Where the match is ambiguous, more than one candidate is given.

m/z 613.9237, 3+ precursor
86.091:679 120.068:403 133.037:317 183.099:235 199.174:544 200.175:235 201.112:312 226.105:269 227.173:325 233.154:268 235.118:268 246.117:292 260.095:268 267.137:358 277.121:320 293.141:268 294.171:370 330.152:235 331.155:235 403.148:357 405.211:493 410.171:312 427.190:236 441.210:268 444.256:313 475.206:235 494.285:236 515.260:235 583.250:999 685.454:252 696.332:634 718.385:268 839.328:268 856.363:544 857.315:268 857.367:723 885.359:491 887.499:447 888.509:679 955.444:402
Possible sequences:
1. FFDC[Carbamidomethyl]DSLVC[Carbamidomethyl]LC[Carbamidomethyl]EFK (prob. 0.90)
Elemental formula: C81H118N18O25S3
Theoretical neutral mass: 1838.7678 Da
Precursor mass error: -10.0 ppm
Bonds covered: 5 of 13
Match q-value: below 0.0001
Source protein: p21-activated protein kinase-interacting protein 1 (PAK1IP1, Q9NWT1)
Location: 229-242
Species: Homo sapiens
Order taken from the database: F1-D3, C4-L7, C11-K14
Peak annotations:
y(4)	583.250
y(5)	696.332
y(6)	856.363
y(3)-H2O	405.211
b(7)	885.359
y(7)	955.444
b(3)	410.171
y(6)-NH3	839.328

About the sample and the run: The sample material stems from Homo sapiens. Conditions of this sample: strain: induced pluripotent stem cell line 606A1, passage 46; material: cell lysate. The digestion used trypsin. Analysis was carried out on TripleTOF 5600.